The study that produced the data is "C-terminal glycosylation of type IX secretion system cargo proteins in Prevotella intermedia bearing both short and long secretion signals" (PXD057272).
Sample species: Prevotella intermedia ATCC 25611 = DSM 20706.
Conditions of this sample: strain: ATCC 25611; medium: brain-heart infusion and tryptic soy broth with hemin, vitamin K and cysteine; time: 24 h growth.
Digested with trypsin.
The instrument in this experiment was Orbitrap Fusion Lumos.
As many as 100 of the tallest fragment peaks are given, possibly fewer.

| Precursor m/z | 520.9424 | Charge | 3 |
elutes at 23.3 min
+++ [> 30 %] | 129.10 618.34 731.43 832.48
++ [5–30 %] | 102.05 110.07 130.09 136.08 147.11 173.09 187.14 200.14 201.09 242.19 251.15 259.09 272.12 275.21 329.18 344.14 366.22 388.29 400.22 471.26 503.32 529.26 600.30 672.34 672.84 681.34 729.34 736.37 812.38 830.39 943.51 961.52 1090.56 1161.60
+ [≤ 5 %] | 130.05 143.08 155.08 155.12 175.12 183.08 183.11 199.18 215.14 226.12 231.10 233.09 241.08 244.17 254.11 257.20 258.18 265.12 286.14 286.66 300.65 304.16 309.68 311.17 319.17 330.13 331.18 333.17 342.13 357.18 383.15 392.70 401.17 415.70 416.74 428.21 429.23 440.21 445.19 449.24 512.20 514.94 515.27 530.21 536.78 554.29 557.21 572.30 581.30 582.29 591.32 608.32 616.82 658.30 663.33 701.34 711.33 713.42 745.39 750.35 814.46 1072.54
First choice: AKEAAEETIDDIKK
Confidence in the match: 0.99
Modifications: none
Precursor mass error: +0.7 ppm
Bond coverage: 13 of 13
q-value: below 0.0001
Source protein: Cell division protein FtsZ (ftsZ, A0A1P8JI24)
Assigned peaks: 102.05 = imm E | 129.10 = y1-H2O | 130.09 = y1-NH3 | 143.08 = int. AA | 147.11 = y1 | 173.09 = int. EA-CO | 183.08 = int. EA-H2O | 183.11 = b2-NH3 | 187.14 = int. TI-CO | 200.14 = b2 | 201.09 = int. EA | 215.14 = int. TI | 231.10 = int. ET | 241.08 = int. EE-H2O | 242.19 = int. IK | 254.11 = int. EAA-H2O | 257.20 = y2-H2O | 258.18 = y2-NH3 | 259.09 = int. EE | 272.12 = int. EAA | 275.21 = y2 | 300.65 = b6^2 | 309.68 = y5^2 | 311.17 = b3-H2O | 329.18 = b3 | 330.13 = int. AEE | 344.14 = int. IDD | 366.22 = y6^2 | 388.29 = y3 | 400.22 = b4 | 401.17 = int. EAAE | 415.70 = b8^2 | 416.74 = y7^2 | 445.19 = int. TIDD | 471.26 = b5 | 503.32 = y4 | 514.94 = prec-H2O^3 | 515.27 = prec-NH3^3 | 536.78 = y9-H2O^2 | 572.30 = y10-H2O^2 | 581.30 = y10^2 | 582.29 = b6-H2O | 600.30 = b6 | 616.82 = y11^2 | 618.34 = y5 | 672.34 = y12-H2O^2 | 672.84 = y12-H2O^2+i | 681.34 = y12^2 | 701.34 = a7 | 711.33 = b7-H2O | 713.42 = y6-H2O | 729.34 = b7 | 731.43 = y6 | 745.39 = y13^2 | 812.38 = b8-H2O | 814.46 = y7-H2O | 830.39 = b8 | 832.48 = y7 | 943.51 = y8-H2O | 961.52 = y8 | 1090.56 = y9 | 1161.60 = y10